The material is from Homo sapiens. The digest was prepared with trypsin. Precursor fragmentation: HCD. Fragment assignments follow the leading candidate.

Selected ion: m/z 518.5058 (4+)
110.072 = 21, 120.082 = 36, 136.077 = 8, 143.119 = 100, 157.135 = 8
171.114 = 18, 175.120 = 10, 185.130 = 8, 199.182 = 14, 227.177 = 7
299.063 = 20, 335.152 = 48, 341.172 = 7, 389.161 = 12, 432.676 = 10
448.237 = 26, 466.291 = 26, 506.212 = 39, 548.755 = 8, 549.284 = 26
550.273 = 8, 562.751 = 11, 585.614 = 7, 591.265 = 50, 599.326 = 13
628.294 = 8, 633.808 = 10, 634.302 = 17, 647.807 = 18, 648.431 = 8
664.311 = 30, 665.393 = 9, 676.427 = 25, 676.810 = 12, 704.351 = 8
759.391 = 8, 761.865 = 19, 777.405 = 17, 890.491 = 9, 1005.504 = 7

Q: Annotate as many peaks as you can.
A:
175.120 y1 +R
335.152 y2 +C[Carbamidomethyl]
448.237 y3 +L
549.284 y4 +T
664.311 y5 +D
777.405 y6 +L
1005.504 y8 +DI
634.302 y15^3+
171.114 b2 +GL
591.265 b10^2+
647.807 b11^2+ +I
704.351 b12^2+ +L
761.865 b13^2+ +D
759.391 y6-H2O
143.119 a2
199.182 int. IL-CO
227.177 int. IL
110.072 imm(H)
120.082 imm(F)

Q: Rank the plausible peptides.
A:
  GLFSHMQQHDILDTLC[Carbamidomethyl]R | 99%

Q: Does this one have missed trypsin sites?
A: There are none.

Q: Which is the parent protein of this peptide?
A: Ubiquitin carboxyl-terminal hydrolase 34 (USP34, Q70CQ2), residues 3509 to 3525.

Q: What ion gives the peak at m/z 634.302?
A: The m/z 634.302 peak is y15^3+, meaning the last 15 residues (FSHMQQHDILDTLCR), charge 3+.

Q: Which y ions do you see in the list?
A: y1, y2, y3, y4, y5, y6, y8 and y15.